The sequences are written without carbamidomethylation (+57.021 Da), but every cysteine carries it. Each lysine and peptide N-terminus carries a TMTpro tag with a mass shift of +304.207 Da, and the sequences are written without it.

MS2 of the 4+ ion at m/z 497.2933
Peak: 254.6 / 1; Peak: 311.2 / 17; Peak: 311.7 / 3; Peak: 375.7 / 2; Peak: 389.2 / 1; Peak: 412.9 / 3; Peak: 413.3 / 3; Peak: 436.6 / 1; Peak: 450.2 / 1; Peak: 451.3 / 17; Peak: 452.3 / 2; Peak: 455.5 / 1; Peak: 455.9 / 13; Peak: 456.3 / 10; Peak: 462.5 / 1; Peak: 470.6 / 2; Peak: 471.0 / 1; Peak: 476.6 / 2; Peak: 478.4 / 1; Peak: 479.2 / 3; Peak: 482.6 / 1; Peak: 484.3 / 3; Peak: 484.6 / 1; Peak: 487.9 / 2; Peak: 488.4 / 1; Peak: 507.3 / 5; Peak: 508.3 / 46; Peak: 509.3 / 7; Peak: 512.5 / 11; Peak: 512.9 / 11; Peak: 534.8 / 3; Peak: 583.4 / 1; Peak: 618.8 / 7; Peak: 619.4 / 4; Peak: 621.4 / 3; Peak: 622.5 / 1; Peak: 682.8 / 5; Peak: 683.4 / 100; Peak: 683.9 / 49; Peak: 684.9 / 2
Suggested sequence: IVHADIDPAEIGK, very high
Mods: only the fixed ones
Chemical formula: C77[13C]14H150N18[15N]4O26
Error: -0.1 ppm
Cleavages seen: 5 of 12
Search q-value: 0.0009
Observed mass: 1985.144 Da
Order not shown by the fragments: I1-D7, P8-A9
Explained peaks: 683.4 b10 2+, 508.3 y2, 311.2 y3 2+, 451.3 y1, 509.3 y2 isotope, 618.8 b9 2+, 621.4 y3, 534.8 b7 2+, 452.3 y1 isotope, 622.5 y3 isotope

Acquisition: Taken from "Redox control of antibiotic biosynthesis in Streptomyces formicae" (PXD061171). The sample originates from Streptomyces formicae. Conditions of this sample: material: whole-cell biomass; medium: SFM agar; time: 5 days growth. Proteins were cut into peptides with trypsin. Data were collected with CID fragmentation on Orbitrap Eclipse. MS2 resolution: low (0.5 m/z tolerance).